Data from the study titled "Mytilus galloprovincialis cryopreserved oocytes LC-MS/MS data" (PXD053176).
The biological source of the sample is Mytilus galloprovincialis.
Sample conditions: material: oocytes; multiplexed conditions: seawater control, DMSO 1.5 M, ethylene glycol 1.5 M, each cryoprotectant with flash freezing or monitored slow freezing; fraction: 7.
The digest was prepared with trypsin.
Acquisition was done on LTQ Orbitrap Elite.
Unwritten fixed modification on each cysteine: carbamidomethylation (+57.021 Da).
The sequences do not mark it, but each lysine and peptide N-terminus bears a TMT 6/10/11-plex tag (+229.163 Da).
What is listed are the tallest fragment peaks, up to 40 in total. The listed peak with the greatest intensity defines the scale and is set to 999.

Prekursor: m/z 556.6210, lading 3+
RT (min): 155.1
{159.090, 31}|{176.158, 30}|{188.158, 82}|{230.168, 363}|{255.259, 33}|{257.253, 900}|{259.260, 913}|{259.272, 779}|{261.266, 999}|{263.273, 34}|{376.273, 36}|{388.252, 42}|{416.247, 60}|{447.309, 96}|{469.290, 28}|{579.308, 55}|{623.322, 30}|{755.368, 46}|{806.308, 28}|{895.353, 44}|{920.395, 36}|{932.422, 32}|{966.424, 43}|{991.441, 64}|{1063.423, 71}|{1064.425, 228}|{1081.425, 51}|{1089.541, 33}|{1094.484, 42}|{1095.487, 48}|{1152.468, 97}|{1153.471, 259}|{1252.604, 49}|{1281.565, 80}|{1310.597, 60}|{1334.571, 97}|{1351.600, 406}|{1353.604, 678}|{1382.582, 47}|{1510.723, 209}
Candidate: unassigned